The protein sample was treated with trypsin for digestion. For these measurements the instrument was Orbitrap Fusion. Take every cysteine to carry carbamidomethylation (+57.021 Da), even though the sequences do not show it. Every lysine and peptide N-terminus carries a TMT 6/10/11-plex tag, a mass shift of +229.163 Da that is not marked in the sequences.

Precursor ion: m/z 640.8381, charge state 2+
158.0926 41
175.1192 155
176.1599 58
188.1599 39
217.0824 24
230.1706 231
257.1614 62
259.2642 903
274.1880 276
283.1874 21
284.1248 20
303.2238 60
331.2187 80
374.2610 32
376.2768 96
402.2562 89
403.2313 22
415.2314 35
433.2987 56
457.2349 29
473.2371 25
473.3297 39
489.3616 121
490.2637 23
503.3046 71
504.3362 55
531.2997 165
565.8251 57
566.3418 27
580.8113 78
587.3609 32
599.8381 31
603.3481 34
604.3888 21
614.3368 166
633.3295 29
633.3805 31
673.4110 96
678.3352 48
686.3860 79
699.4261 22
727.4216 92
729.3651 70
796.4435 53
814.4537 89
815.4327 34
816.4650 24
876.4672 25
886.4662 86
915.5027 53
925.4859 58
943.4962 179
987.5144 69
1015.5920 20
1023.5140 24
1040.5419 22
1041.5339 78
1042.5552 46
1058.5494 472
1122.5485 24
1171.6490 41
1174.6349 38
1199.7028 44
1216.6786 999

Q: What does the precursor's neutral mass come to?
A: A neutral mass of 1279.662 Da follows from (m/z − 1.00728) × 2.

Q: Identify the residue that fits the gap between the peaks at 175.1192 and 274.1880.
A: Difference 99.0688, in line with valine (V) (residue mass 99.0684).

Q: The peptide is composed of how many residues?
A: Length: 9 residues.

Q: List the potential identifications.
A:
- TAEM[Oxidation]ISEVR [0.99]

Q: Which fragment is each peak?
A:
ion	m/z
y2	274.19
whole tag	230.17
b7-CH4SO	943.50
b4-CH4SO	614.34
b3	531.30
y1	175.12
b5-CH4SO	727.42
b2	402.26
b6-CH4SO	814.45
y8-CH4SO	886.47
b1	331.22
y6-CH4SO	686.39
a3	503.30
y2-NH3	257.16
a1	303.22
b4	678.34
y1-NH3	158.09
y7-CH4SO	815.43
y5	603.35
a2	374.26
y4-NH3	473.24
y4	490.26
y3	403.23

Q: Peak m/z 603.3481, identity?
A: m/z 603.3481 is labelled y5, which refers to the last 5 residues (ISEVR), charge 1+.

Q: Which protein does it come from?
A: 4-hydroxy-tetrahydrodipicolinate reductase (dapB, P42976), residues 171 to 179.